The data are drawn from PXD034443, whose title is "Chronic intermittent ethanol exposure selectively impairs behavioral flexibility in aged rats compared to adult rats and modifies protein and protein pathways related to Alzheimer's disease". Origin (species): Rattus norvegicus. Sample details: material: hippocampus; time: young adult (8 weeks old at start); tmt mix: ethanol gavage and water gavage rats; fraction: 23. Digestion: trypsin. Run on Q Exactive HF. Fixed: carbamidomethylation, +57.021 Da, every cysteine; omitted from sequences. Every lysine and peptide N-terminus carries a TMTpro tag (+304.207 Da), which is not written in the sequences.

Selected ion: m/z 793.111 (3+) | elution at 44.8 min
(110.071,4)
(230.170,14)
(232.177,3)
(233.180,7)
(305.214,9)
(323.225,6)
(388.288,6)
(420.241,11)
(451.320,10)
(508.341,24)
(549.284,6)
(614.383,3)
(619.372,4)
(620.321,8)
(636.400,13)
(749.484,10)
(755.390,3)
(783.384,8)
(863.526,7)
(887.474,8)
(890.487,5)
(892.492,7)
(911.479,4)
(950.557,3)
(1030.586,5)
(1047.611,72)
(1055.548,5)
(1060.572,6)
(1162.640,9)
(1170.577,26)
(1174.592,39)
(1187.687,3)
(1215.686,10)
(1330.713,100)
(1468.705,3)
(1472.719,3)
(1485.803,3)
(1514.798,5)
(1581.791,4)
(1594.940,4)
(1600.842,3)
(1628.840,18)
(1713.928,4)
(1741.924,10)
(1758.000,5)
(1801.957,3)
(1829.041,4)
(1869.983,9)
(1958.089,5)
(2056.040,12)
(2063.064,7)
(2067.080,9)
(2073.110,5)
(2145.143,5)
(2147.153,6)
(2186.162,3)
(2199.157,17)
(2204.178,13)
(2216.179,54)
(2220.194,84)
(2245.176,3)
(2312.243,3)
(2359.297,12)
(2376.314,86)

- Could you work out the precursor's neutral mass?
  2376.311 Da, obtained as 3 × (m/z − 1.00728).

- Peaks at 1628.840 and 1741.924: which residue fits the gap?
  The difference is 113.084, which corresponds to leucine or isoleucine (L/I), residue mass 113.084.

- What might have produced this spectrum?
  DEAYKDPSNLQGK
Chance of being right: 99%
Other candidates: n/a

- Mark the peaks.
  305.214 is cleaved tag, 420.241 is b1+, 451.320 is y1+, 508.341 is y2+, 549.284 is b2+, 619.372 is y3-NH3+, 620.321 is b3+, 636.400 is y3+, 749.484 is y4+, 755.390 is a4+, 783.384 is b4+, 863.526 is y5+, 950.557 is y6+, 1030.586 is y7-NH3+, 1047.611 is y7+, 1162.640 is y8+, 1187.687 is a5+, 1215.686 is b5+, 1330.713 is b6+, 1514.798 is b8+, 1594.940 is y9+, 1600.842 is a9+, 1628.840 is b9+, 1713.928 is a10+, 1741.924 is b10+, 1758.000 is y10+, 1829.041 is y11+, 1869.983 is b11+, 1958.089 is y12+